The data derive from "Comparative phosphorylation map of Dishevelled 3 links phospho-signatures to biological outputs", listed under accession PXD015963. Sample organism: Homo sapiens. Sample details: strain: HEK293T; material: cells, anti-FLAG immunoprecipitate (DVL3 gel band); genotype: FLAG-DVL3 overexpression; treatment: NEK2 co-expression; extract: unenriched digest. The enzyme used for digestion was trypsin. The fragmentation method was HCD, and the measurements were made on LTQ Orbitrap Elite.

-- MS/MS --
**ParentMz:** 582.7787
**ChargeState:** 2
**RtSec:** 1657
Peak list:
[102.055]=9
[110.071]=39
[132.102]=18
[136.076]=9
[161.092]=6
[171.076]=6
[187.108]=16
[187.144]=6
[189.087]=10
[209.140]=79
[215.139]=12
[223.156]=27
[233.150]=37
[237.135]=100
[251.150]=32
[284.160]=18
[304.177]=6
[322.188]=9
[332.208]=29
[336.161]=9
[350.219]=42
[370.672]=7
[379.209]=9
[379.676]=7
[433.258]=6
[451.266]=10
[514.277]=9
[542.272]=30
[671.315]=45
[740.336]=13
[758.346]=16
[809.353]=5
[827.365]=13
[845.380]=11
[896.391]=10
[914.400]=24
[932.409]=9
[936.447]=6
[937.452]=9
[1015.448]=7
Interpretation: HLAGYESSSTL, confident, 99%
Calculated mass: 1163.5459 Da
Precursor mass error: -2.6 ppm
Cleavages seen: 9 of 10
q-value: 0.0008
Source protein: Segment polarity protein dishevelled homolog DVL-2 (DVL2, O14641)
Species: Homo sapiens
Order taken from the database: H1-L2
Ion assignments:
  102.055 imm(E)
  110.071 imm(H)
  132.102 y1
  136.076 imm(Y)
  161.092 ST-CO internal
  171.076 ST-H2O internal
  189.087 ST internal
  215.139 y2-H2O
  223.156 a2
  233.150 y2
  251.150 b2
  304.177 b3-H2O
  322.188 b3
  336.161 b6 2+
  370.672 b7-H2O 2+
  379.209 b4
  379.676 b7 2+
  514.277 a5
  542.272 b5
  671.315 b6
  740.336 b7-H2O
  758.346 b7
  827.365 b8-H2O
  845.380 b8
  896.391 y9-H2O
  932.409 b9
  1015.448 b10-H2O